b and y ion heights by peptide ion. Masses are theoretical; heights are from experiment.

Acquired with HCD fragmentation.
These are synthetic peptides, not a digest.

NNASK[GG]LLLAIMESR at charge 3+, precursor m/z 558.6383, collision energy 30
175.119 4 y1+
229.093 23 b2+
261.621 3 y4++
262.151 16 y2+
300.130 12 b3+
318.163 8 y5++
371.696 2 b6++
387.162 4 b4+
391.194 24 y3+
410.223 2 y7++
428.238 5 b7++
484.780 5 b8++
520.298 5 b9++
522.234 85 y4+
629.300 3 b5+
635.318 72 y5+
644.376 2 y10++
687.892 4 y11++
706.355 100 y6+
723.411 4 y12++
742.384 13 b6+
819.439 54 y7+
855.468 21 b7+
932.523 15 y8+
968.552 5 b8+
1039.589 13 b9+
1045.607 7 y9+

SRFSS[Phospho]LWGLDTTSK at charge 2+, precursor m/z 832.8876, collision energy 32
147.113 61 y1+
234.145 100 y2+
244.140 15 b2+
335.193 51 y3+
391.209 12 b3+
436.240 100 y4+
478.241 18 b4+
551.267 46 y5+
664.351 19 y6+
721.373 59 y7+
907.452 43 y8+
944.403 24 b7+
1001.424 17 b8+
1020.536 20 y9+
1114.508 22 b9+
1229.535 24 b10+

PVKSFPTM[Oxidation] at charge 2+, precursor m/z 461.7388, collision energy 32
166.053 100 y1+
197.128 20 b2+
267.101 27 y2+
325.223 9 b3+
328.692 3 b6++
364.154 59 y3+
379.216 3 b7++
412.255 10 b4+
511.222 8 y4+
559.324 12 b5+
656.377 4 b6+
726.349 26 y6+
757.424 7 b7+
825.417 17 y7+

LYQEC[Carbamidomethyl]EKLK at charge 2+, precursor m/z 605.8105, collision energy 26
147.113 16 y1+
277.155 33 b2+
388.292 5 y3+
405.213 12 b3+
467.737 47 y7++
517.334 3 y4+
534.256 5 b4+
549.268 68 y8++
677.365 20 y5+
694.286 2 b5+
806.408 44 y6+
823.329 5 b6+
934.466 100 y7+
1064.508 6 b8+
1097.530 17 y8+

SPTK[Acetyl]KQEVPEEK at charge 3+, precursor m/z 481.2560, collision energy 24
147.113 6 y1+
185.092 18 b2+
251.629 13 y4++
276.155 25 y2+
286.140 2 b3+
292.674 2 b5++
356.703 6 b6++
405.198 2 y3+
421.224 21 b7++
429.714 2 y7++
456.245 5 b4+
470.759 33 b8++
493.761 6 y8++
502.251 100 y4+
519.285 3 b9++
578.814 15 y9++
583.806 8 b10++
601.319 19 y5+
629.338 68 y10++
648.328 3 b11++
677.864 16 y11++
712.399 2 b6+
730.362 9 y6+
841.441 9 b7+
858.420 3 y7+
940.510 7 b8+
986.515 2 y8+

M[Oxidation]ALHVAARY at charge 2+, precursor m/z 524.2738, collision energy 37
182.081 44 y1+
219.080 36 b2+
332.164 22 b3+
338.182 6 y2+
358.696 55 y6++
409.219 11 y3+
415.238 16 y7++
433.737 5 b8++
450.756 10 y8++
469.223 12 b4+
480.257 70 y4+
579.325 100 y5+
716.384 99 y6+
829.468 31 y7+
900.505 10 y8+

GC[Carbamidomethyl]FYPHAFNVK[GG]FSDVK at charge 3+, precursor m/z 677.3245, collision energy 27
147.113 13 y1+
218.059 41 b2+
246.181 25 y2+
365.128 15 b3+
419.227 3 y6++
448.240 5 y4+
468.761 3 y7++
595.309 23 y5+
597.263 3 b10++
599.317 2 y9++
703.365 26 y11++
718.332 5 b11++
751.891 100 y12++
791.867 2 b12++
833.423 33 y13++
837.446 16 y6+
892.896 3 b14++
906.957 66 y14++
936.515 3 y7+
980.408 3 b8+
1050.558 7 y8+
1094.451 6 b9+
1193.520 5 b10+
1197.626 10 y9+
1268.663 10 y10+
1502.775 3 y12+

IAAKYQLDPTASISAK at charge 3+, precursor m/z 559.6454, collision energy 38
147.113 33 y1+
185.128 58 b2+
218.150 26 y2+
256.166 9 b3+
305.182 86 y3+
338.195 2 b6++
384.261 10 b4+
387.721 38 y8++
418.266 25 y4+
452.250 15 b8++
505.298 47 y5+
547.324 14 b5+
576.335 58 y6+
675.382 24 b6+
677.383 48 y7+
711.385 4 y13++
746.904 2 y14++
774.436 100 y8+
788.466 4 b7+
889.463 17 y9+
903.493 8 b8+
1002.547 10 y10+
1130.605 5 y11+
1293.668 6 y12+

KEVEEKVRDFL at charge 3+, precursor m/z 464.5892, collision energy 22
132.102 22 y1+
258.145 4 b2+
279.170 12 y2+
325.187 2 y5++
357.213 3 b3+
372.200 2 b6++
389.235 12 y6++
421.735 3 b7++
453.756 84 y7++
486.256 27 b4+
518.277 5 y8++
550.298 9 y4+
557.299 29 b9++
567.811 33 y9++
615.298 8 b5+
630.833 22 b10++
632.333 100 y10++
649.367 25 y5+
743.393 3 b6+
777.462 2 y6+
906.504 2 y7+

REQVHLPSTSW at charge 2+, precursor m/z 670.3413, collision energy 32
205.097 15 y1+
292.129 15 y2+
325.672 28 b5++
382.214 23 b6++
393.177 5 y3+
414.210 3 b3+
430.741 7 b7++
474.257 10 b8++
480.209 2 y4+
513.278 12 b4+
524.780 4 b9++
568.296 3 b10++
577.262 47 y5+
650.337 42 b5+
690.346 8 y6+
763.421 100 b6+
827.405 2 y7+
947.506 2 b8+
1048.553 2 b9+
1135.585 2 b10+

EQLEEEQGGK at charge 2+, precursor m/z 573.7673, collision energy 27
147.113 6 y1+
204.134 7 y2+
258.108 34 b2+
261.156 28 y3+
371.193 7 b3+
389.214 17 y4+
445.217 21 y8++
500.235 14 b4+
518.257 31 y5+
629.278 17 b5+
647.299 87 y6+
758.320 20 b6+
776.342 97 y7+
889.426 100 y8+

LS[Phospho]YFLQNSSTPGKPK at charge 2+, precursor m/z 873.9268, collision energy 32
147.113 14 y1+
244.166 90 y2+
372.261 9 y3+
429.282 7 y4+
526.335 100 y5+
578.820 9 y11++
627.382 16 y6+
652.354 6 y12++
714.414 14 y7+
733.886 7 y13++
801.446 37 y8+
915.489 84 y9+
1043.548 67 y10+
1156.632 55 y11+
1303.700 15 y12+